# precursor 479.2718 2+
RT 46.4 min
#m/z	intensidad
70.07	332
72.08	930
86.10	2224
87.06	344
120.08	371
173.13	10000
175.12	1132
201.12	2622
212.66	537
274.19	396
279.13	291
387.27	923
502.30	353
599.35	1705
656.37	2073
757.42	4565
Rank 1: SITGPDIVR - very high, 99%
Modifications: none; Chemical formula: C41H72N12O14; Precursor error: -0.1 ppm; Intensity explained: 95%; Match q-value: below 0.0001; From protein: ABC transporter ATP-binding protein (PWF71_10755, A0AAJ5SHY4); Residues: 2-10; Precursor neutral mass: 956.529 Da
Peak identities: 175.12 is y1, 274.19 is y2, 387.27 is y3, 502.30 is y4, 599.35 is y5, 656.37 is y6, 757.42 is y7, 201.12 is b2, 173.13 is a2, 70.07 is imm P, 72.08 is imm V, 86.10 is imm L/I

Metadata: The sample was taken from Microbacterium sp. The sample: strain: Viu2A. The protein sample was treated with trypsin for digestion. Instrument for these spectra: Q Exactive HF.